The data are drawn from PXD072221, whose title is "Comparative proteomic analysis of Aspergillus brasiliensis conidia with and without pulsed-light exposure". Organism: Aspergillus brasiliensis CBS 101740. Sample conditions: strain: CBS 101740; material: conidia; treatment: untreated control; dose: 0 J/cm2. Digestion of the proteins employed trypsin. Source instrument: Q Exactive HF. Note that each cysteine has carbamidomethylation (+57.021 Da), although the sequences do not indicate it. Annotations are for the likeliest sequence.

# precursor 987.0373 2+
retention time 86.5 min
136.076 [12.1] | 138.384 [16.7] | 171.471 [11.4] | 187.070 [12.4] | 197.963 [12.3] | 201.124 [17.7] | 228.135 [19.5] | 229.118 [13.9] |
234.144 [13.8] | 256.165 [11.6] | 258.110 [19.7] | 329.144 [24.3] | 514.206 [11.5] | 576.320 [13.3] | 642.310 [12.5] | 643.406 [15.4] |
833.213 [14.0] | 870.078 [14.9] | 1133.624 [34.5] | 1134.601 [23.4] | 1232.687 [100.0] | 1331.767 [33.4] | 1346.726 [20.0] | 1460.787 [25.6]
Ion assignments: 187.070 -> int(GE) | 201.124 -> int(EV-28) | 229.118 -> int(EV) | 256.165 -> int(AAL) | 258.110 -> b3 | 329.144 -> b4 | 642.310 -> b7 | 643.406 -> y6 | 1133.624 -> y10 | 1232.687 -> y11 | 1331.767 -> y12 | 1460.787 -> y13
Best hit: AGEAALEVVFEVDVNGILK - high, 90%
Mods: none; Formula: C89H145N21O29; Calculated mass: 1972.0517 Da; Mass error: +4.2 ppm; Share of listed intensity explained: 64%; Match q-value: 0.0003; Organism: Aspergillus brasiliensis